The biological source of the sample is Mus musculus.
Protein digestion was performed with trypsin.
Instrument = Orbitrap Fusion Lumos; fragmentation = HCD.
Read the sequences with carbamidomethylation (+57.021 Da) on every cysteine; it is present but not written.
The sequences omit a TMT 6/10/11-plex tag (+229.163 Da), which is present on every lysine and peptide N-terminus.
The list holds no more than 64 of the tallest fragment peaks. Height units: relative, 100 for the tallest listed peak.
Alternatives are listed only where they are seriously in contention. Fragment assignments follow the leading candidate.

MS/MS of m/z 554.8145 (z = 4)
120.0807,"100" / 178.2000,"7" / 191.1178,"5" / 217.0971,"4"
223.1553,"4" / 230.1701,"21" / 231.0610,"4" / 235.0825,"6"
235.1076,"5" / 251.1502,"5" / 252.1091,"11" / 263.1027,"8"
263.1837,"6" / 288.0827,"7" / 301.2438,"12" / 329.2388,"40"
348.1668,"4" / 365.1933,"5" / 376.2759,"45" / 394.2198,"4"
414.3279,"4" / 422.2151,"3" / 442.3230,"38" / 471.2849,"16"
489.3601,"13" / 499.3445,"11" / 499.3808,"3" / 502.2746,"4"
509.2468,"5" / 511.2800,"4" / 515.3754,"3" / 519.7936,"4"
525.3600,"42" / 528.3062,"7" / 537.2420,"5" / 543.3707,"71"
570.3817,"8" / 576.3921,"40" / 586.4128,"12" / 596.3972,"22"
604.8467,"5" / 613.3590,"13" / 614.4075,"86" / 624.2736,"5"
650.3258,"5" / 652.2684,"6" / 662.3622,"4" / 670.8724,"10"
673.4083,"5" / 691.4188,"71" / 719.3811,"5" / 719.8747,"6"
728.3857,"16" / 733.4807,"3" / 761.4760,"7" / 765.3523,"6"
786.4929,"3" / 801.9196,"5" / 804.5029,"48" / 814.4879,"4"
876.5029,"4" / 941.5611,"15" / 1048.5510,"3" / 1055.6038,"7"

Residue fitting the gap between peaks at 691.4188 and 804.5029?
The gap equals 113.0841 and corresponds to leucine or isoleucine (L/I), which has a residue mass of 113.0841.

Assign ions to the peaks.
376.2759 → y1
489.3601 → y2
576.3921 → y3
691.4188 → y4
804.5029 → y5
941.5611 → y6
471.2849 → y6++
1055.6038 → y7
528.3062 → y7++
613.3590 → y9++
670.8724 → y10++
728.3857 → y11++
801.9196 → y12++
329.2388 → b1
442.3230 → b2
543.3707 → b3
614.4075 → b4
761.4760 → b5
876.5029 → b6
1048.5510 → b8
673.4083 → y4-H2O
786.4929 → y5-H2O
519.7936 → y7-NH3++
604.8467 → y9-NH3++
662.3622 → y10-NH3++
719.3811 → y11-H2O++
719.8747 → y11-NH3++
525.3600 → b3-H2O
596.3972 → b4-H2O
301.2438 → a1
414.3279 → a2
515.3754 → a3
586.4128 → a4
733.4807 → a5
223.1553 → int HL-CO
231.0610 → int N[Deamidated]D
235.1076 → int FN[Deamidated]-CO
251.1502 → int HL
252.1091 → int NH
263.1027 → int FN[Deamidated]
288.0827 → int N[Deamidated]DG
365.1933 → int LNH
422.2151 → int GLNH
120.0807 → immonium F
230.1701 → tag ion

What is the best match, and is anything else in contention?
1) VITAFN[Deamidated]DGLNHLDSLK: 0.99

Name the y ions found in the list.
y1, y2, y3, y4, y5, y6, y7, y9, y10, y11 and y12.

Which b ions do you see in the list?
b1, b2, b3, b4, b5, b6 and b8.